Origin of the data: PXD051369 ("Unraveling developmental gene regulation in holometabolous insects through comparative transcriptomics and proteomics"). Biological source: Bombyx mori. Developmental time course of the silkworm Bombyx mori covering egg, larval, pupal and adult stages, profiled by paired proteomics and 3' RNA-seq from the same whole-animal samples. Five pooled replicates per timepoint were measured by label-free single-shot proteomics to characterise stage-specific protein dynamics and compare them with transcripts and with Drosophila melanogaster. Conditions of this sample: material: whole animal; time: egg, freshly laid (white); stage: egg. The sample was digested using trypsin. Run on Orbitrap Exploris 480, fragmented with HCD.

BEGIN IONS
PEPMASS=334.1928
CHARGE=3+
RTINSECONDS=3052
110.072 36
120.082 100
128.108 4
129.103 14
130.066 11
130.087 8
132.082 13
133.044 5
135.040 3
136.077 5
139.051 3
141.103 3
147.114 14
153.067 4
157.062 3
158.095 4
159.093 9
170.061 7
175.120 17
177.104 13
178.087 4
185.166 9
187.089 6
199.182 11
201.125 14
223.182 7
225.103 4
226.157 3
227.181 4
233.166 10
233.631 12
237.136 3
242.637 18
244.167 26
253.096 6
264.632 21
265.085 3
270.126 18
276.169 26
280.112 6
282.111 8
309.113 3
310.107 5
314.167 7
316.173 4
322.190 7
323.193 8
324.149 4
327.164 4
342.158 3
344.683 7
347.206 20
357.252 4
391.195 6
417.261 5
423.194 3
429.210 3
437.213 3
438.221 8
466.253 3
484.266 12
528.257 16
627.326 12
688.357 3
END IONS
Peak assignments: {"110.072": "imm H", "120.082": "imm F", "158.095": "y1-NH3", "175.120": "y1", "233.166": "a2", "264.632": "y4^2+", "276.169": "y2", "314.167": "y5^2+", "391.195": "y3", "528.257": "y4", "627.326": "y5"}
Hits: {"FIIVHDTR": "almost certain"}
Modifications: none
Elemental formula: C46H73N13O12
Precursor mass error: +6.4 ppm
Explained intensity: 40%
Bond coverage: 5 of 7
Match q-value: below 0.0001
Source protein: Trafficking protein particle complex subunit 2 (A0A8R2GAI1)
Precursor neutral mass: 999.557 Da
Order taken from the database: F1-I3